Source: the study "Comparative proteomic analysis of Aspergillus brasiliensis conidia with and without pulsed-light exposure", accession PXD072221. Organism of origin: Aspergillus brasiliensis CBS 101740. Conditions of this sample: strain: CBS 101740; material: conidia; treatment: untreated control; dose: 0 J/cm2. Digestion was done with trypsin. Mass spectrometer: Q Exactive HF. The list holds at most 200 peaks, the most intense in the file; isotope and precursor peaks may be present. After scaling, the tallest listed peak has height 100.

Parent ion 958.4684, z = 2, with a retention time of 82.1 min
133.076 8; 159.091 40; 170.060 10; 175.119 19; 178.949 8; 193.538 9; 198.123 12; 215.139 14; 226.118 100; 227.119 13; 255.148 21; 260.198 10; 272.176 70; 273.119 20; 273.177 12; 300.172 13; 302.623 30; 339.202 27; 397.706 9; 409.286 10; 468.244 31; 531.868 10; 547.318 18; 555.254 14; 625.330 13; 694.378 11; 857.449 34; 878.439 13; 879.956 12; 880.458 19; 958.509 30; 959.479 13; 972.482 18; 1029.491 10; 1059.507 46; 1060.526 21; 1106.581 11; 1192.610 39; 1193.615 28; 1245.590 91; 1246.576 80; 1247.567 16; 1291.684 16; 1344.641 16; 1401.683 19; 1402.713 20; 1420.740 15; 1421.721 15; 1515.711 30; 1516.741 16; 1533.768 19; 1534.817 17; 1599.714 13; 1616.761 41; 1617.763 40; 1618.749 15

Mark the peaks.
175.119 is y1 +R, 547.318 is y5, 694.378 is y6 +F, 857.449 is y7 +Y, 972.482 is y8 +D, 1245.590 is y10 +WS, 1344.641 is y11 +V, 1401.683 is y12 +G, 1515.711 is y13 +N, 1616.761 is y14 +T, 300.172 is b2 +WI, 1059.507 is b9, 1599.714 is y14-17, 555.254 is b5-17, 272.176 is a2, 215.139 is internal IT, 273.119 is internal TNG, 159.091 is immonium W, 273.177 is a2 13C, 1617.763 is y14 13C

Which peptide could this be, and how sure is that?
WITNGVWSDYFTTAVR
Est. probability: 99%

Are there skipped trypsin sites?
No, none.

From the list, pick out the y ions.
y1, y5, y6, y7, y8, y10, y11, y12, y13 and y14.

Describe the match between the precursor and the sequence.
m/z (calc) = 958.4705; error = -2.2 ppm.